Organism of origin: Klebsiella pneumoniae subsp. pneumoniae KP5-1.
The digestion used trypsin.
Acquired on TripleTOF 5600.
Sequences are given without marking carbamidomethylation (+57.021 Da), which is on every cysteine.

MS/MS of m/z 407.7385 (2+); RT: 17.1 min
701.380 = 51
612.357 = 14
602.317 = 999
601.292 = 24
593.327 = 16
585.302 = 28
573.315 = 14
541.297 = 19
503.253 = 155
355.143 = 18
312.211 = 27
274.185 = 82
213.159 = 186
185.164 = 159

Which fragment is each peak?
274.185: y2 +VR, 503.253: y5 +GGD, 602.317: y6 +V, 701.380: y7 +V, 213.159: b2 +IV, 541.297: b6, 585.302: y6-NH3, 185.164: a2

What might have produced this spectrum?
IVVGGDVR
Estimated confidence: almost certain

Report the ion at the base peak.
m/z 602.317 corresponds to y6, i.e. the last 6 residues (VGGDVR), charge 1+.

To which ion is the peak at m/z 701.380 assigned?
The peak at m/z 701.380 belongs to y7, i.e. the last 7 residues (VVGGDVR), charge 1+.

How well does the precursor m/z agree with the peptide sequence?
By calculation the m/z is 407.7427, which means an error of -10.3 ppm.

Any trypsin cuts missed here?
Missed sites: 0.